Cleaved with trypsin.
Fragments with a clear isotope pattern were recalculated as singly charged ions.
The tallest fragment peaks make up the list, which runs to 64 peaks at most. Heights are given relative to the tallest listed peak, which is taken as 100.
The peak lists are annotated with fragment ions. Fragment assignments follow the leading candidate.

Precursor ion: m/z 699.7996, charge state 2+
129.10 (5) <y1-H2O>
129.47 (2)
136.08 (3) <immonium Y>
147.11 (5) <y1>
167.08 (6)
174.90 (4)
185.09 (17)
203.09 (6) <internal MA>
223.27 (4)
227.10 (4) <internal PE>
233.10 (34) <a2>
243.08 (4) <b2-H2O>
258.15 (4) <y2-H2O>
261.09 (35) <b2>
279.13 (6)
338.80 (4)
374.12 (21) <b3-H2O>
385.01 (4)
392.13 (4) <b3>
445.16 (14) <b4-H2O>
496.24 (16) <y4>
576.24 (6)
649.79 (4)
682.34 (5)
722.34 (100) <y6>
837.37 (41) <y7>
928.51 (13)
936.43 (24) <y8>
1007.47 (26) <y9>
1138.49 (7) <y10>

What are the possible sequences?
EMMAVDPEYGEK
Chance of being right: 0.99

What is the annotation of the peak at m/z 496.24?
The peak at m/z 496.24 is assigned to y4, which represents the last 4 residues (YGEK), charge 1+.

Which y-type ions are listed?
y1, y4, y6, y7, y8, y9 and y10.